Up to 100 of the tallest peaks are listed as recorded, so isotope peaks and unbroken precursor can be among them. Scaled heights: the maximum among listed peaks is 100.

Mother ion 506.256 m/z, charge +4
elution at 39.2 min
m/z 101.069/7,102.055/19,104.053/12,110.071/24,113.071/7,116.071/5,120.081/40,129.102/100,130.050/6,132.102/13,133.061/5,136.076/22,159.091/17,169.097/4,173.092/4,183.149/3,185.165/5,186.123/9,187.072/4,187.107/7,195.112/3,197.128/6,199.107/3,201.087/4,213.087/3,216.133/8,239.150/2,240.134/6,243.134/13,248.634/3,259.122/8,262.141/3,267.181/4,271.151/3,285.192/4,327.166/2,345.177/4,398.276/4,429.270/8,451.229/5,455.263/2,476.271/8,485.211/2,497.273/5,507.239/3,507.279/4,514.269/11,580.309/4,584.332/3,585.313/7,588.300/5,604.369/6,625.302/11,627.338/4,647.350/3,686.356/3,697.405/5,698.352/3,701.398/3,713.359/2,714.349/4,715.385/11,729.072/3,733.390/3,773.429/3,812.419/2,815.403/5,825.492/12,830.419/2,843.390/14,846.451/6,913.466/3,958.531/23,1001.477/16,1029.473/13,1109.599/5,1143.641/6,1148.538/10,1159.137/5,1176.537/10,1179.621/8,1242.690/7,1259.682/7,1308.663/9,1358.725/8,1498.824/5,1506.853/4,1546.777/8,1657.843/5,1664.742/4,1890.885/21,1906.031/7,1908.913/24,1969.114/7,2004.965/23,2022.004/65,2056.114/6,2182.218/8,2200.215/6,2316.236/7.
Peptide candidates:
* NRKDAEEWFNQKSKEL: 99%
Monoisotopic mass: 2020.9967 Da | Species: Mus musculus
Peak assignments: 102.055 = imm E | 120.081 = imm F | 132.102 = y1+ | 159.091 = imm W | 243.134 = y2-H2O+ | 248.634 = b4-H2O++ | 271.151 = b2+ | 327.166 = int(SKE-H2O) | 345.177 = int(SKE) | 476.271 = y4+ | 497.273 = y8++ | 514.269 = b4+ | 585.313 = b5+ | 604.369 = y5+ | 686.356 = a6+ | 714.349 = b6+ | 715.385 = y6-NH3+ | 815.403 = a7+ | 843.390 = b7+ | 846.451 = y7+ | 1001.477 = a8+ | 1029.473 = b8+ | 1176.537 = b9+ | 1179.621 = y9+ | 1308.663 = y10+ | 1890.885 = b15+ | 2022.004 = parent+

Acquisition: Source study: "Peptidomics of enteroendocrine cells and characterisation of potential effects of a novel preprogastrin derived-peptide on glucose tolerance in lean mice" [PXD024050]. The sample was sourced from Mus musculus. No protease was used to prepare these peptides. Acquired on Q Exactive.